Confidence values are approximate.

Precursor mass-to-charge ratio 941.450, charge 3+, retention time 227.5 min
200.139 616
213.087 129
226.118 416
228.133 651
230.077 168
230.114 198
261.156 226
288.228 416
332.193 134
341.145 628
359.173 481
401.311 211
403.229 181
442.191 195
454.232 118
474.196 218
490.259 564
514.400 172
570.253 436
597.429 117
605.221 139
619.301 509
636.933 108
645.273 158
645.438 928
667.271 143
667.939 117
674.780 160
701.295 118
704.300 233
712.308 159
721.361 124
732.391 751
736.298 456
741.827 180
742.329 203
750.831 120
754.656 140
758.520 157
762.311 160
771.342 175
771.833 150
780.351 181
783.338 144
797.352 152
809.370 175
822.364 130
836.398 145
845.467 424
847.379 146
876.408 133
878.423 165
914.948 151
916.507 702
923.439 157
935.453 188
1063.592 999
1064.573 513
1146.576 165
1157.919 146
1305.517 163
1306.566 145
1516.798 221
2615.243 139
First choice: NLMDFDPQTDQPDQLFALLESAANK via the M+1 peak
ID confidence: 90%
Modifications: none; Elemental formula: C123H189N31O43S; Explained intensity: 55%; Protein match: Midasin (MDN1, Q9NU22); Measured neutral mass: 2821.328 Da (M+1 peak)
Annotation: 200.139 -> a2 | 213.087 -> internal-DP | 226.118 -> internal-PQ | 228.133 -> b2 | 230.114 -> internal-QT | 261.156 -> y2 | 332.193 -> y3 | 341.145 -> internal-DPQ | 359.173 -> b3 | 403.229 -> y4 | 442.191 -> internal-DPQT | 474.196 -> b4 | 490.259 -> y5 | 570.253 -> internal-PQTDQ | 619.301 -> y6 | 732.391 -> y7 | 736.298 -> b6 | 845.467 -> y8 | 916.507 -> y9 | 935.453 -> precursor-17(3+) | 1063.592 -> y10 | 1305.517 -> b11 | 1516.798 -> y14

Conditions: The origin of the sample is Homo sapiens. Sample conditions: material: cultured cells; medium: RPMI 1640 with 10% fetal calf serum. Digestion protease: trypsin. Fragmentation was done with HCD.